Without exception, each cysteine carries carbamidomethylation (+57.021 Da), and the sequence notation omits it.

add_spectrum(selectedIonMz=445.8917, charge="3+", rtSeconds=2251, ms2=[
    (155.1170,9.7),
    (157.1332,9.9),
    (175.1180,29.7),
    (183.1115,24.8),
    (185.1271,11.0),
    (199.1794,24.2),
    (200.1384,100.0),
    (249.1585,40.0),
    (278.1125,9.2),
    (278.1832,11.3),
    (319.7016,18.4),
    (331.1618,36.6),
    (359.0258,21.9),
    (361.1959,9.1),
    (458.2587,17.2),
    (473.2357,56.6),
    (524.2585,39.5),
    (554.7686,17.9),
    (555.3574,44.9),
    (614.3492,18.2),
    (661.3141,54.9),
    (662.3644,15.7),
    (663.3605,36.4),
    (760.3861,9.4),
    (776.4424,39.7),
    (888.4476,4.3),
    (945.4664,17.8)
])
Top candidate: NLYGGAVHYWR
Confidence: 0.99
Modifications: none | Error: +0.9 ppm | Explained intensity: 53% | Cleavages seen: 8 of 10 | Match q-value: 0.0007 | Residues the ladder does not order: N1-L2, G5-A6
Peak labels: 175.1180 y(1); 200.1384 a(2); 278.1125 int(YGG); 331.1618 y(4)^2; 361.1959 y(2); 473.2357 y(8)^2; 524.2585 y(3); 554.7686 y(9)^2; 661.3141 y(4); 760.3861 y(5); 888.4476 y(7); 945.4664 y(8)

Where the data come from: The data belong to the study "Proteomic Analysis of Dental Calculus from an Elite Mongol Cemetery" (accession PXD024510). Cleavage enzyme: trypsin. Run on Q Exactive.